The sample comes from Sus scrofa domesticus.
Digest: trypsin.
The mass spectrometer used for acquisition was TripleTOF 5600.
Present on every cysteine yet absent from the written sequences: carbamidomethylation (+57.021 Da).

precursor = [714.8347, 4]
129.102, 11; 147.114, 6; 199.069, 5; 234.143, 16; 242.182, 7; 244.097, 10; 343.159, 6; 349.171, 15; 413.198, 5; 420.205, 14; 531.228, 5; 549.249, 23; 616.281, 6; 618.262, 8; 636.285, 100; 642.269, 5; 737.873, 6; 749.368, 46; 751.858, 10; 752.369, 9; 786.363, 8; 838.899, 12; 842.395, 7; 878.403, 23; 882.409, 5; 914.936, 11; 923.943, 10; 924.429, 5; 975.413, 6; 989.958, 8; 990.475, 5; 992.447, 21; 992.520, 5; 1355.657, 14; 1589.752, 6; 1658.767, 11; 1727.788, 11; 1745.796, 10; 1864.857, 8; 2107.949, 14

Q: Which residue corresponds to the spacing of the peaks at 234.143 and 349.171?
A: Observed 115.028, residue mass 115.027, matched to aspartate (D).

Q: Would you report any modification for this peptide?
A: No, there is none to report.

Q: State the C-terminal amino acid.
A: K (lysine).

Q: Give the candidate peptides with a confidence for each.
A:
  LKDASSQSLSHSNFSSSTNELSEADSK (confidence 0.99)

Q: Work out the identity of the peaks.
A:
129.102 y1-H2O+
147.114 y1+
234.143 y2+
242.182 b2+
349.171 y3+
420.205 y4+
549.249 y5+
618.262 y6-H2O+
636.285 y6+
749.368 y7+
751.858 b14++
786.363 b15-H2O++
838.899 b16++
878.403 y8+
882.409 b17++
923.943 b18-H2O++
924.429 b18-NH3++
975.413 y9-NH3+
989.958 b19++
992.447 y9+
1355.657 b13+
1589.752 b15+
1658.767 b16-H2O+
1745.796 b17-H2O+
1864.857 b18+
2107.949 b20+

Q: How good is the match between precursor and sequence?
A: The error is +1.4 ppm relative to the theoretical m/z of 714.8337.

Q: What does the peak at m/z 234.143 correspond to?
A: m/z: 234.143 | Ion: y2+ | Description: the last 2 residues (SK), charge 1+

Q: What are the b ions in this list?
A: b2, b13, b14, b15, b16, b17, b18, b19 and b20.